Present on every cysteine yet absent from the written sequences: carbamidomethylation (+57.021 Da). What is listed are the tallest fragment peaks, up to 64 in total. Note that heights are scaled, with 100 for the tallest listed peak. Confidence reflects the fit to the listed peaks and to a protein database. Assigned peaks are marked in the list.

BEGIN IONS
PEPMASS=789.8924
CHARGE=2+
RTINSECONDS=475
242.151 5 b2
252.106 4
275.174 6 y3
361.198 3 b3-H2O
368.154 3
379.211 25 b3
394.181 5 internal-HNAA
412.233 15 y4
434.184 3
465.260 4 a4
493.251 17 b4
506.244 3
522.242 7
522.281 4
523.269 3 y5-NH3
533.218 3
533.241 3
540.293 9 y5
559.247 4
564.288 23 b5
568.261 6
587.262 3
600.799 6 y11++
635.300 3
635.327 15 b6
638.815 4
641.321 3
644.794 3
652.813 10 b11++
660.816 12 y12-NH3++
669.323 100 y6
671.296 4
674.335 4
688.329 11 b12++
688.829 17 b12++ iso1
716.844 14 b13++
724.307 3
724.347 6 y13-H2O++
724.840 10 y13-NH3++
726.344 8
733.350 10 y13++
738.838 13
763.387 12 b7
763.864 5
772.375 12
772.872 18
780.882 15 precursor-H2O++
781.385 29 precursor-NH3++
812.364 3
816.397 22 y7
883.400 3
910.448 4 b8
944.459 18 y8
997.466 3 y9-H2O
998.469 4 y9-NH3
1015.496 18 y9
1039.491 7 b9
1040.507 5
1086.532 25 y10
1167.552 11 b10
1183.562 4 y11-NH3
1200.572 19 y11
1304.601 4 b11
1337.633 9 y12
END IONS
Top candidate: LQHNAAQFEQHAGK
How sure: very high
Molecular formula: C68H103N23O21
Calculated monoisotopic mass: 1577.7699 Da
Mass error: +0.2 ppm
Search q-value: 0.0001

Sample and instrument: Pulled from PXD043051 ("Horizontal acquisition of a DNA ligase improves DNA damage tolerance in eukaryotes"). The sample was taken from Adineta vaga. Recorded for this sample: material: whole animal soluble protein extract. The digest was prepared with trypsin. Instrument: timsTOF Pro.